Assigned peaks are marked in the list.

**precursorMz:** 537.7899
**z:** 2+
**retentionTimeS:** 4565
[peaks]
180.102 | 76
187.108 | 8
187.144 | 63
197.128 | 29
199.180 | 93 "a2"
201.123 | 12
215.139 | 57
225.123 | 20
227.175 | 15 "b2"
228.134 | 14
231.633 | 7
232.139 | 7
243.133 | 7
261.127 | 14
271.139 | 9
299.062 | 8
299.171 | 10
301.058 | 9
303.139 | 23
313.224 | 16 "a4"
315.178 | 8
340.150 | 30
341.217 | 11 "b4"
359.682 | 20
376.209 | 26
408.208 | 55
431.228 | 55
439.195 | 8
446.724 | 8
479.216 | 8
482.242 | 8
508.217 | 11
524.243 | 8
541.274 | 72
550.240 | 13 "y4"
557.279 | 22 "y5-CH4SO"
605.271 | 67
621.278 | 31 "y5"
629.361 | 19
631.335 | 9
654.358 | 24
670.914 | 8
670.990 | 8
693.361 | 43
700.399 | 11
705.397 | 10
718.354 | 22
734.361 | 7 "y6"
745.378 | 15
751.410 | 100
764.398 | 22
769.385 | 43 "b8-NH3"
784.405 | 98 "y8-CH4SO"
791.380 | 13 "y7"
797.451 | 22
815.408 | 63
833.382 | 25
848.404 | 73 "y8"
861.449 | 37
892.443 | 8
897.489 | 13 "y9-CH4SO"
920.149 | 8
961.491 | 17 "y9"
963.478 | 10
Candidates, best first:
* ILGGIANM(ox)NR [secure]
Mods: oxidation on M8; Chemical formula: C44H79N15O14S; Matched intensity: 28%; Bonds covered: 6 of 9; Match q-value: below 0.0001; Species: Chlorobaculum tepidum
Another precursor seems to contribute: EIDLPEGM(ox)R, 2+, precursor 538.26. Ions: b2 243.133, y4 508.217, y5 605.271, y6 718.354, y7 833.382

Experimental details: Taxon: Chlorobaculum tepidum TLS. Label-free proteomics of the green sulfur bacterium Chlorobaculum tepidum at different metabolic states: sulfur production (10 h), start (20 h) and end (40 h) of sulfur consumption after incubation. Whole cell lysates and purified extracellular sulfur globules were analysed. Recorded for this sample: material: whole cell lysate; time: 40 hours post incubation. Digestion protease: trypsin. Peptide fragmentation: HCD.